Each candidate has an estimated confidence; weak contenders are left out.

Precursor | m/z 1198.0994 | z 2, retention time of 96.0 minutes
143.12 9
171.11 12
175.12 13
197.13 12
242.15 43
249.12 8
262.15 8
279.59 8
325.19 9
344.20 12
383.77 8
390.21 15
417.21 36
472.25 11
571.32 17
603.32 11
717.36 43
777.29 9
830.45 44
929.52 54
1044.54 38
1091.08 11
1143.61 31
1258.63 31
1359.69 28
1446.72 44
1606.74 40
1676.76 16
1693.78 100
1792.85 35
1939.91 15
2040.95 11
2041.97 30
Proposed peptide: GLAITFVSC[Carbamidomethyl]STDVDVLNNVQSR, confident
PTMs: carbamidomethylation on C9
Calculated mass: 2394.1849 Da
Residues whose order the peaks leave open: G1-L2, F6-V7, N18-V19
Peak assignments:
143.12,a2
171.11,b2
175.12,y1
242.15,b3
249.12,TF internal
262.15,y2
390.21,y3
472.25,y4-NH3
603.32,y5
717.36,y6
830.45,y7
929.52,y8
1044.54,y9
1143.61,y10
1258.63,y11
1359.69,y12
1446.72,y13
1606.74,y14
1676.76,y15-NH3
1693.78,y15
1939.91,y17
2040.95,y18

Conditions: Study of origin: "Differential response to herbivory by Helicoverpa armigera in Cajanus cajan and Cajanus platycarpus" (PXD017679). The specimen is from Cajanus cajan. Sample conditions: material: leaf. Proteolytic enzyme: trypsin. Tandem mass spectra were obtained on Q Exactive HF.